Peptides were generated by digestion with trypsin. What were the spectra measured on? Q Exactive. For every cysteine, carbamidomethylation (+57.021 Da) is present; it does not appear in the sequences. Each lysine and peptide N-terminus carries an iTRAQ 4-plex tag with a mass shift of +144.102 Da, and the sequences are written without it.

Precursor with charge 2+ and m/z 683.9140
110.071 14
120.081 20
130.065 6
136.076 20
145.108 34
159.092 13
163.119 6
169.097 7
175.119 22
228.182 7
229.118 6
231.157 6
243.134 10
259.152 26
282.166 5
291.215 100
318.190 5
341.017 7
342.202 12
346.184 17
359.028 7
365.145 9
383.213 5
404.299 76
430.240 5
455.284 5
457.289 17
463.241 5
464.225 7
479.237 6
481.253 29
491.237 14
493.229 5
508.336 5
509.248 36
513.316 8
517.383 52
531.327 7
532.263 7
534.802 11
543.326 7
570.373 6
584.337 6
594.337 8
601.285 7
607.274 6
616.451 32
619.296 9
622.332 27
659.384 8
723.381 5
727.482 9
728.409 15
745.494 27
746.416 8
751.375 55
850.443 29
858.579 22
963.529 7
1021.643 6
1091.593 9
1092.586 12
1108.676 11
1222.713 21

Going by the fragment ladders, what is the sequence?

The neutral mass is 1365.813 Da for the 2+ precursor at m/z 683.9140.

y-ion series, C-terminus onward, starting at 19.018 (water plus a proton):
y1 291.215: +272.197 = K(+144.10)
y2 404.299: +113.084 = L/I
y3 517.383: +113.084 = L/I
y4 616.451: +99.068 = V
y5 745.494: +129.043 = E
y6 858.579: +113.085 = L/I
y7 1021.643: +163.064 = Y
y8 1108.676: +87.033 = S
Step from the final y ion to the whole peptide (MH+): 258.14 = N with the terminal +144.10

The b series is read from the N-terminus and starts from a proton (1.007):
b1 259.152: +258.145 = N with the terminal +144.10
b2 346.184: +87.032 = S
b3 509.248: +163.064 = Y
b4 622.332: +113.084 = L/I
b5 751.375: +129.043 = E
b6 850.443: +99.068 = V
b7 963.529: +113.086 = L/I
The last b ion falls 385.28 short of MH+ minus water, which corresponds to a gap that fits K(+144.10) + L/I (order open)

The peptide assignment is NSYLEVLLK, for which the calculated mass is 1365.811 Da. These steps cannot tell L from I.

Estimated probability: 0.99
Fragment annotation: 291.215 y1; 404.299 y2; 751.375 b5; 517.383 y3; 509.248 b3; 145.108 intact tag; 616.451 y4; 850.443 b6; 481.253 a3; 622.332 b4; 745.494 y5; 259.152 b1; 858.579 y6; 136.076 immonium Y; 346.184 b2; 491.237 b3-H2O; 342.202 int. LEV; 1108.676 y8; 243.134 int. LE; 727.482 y5-H2O; 594.337 a4; 963.529 b7; 1021.643 y7; 231.157 a1; 229.118 int. EV; 723.381 a5; 493.229 int. SYLE; 455.284 int. LEVL; 318.190 a2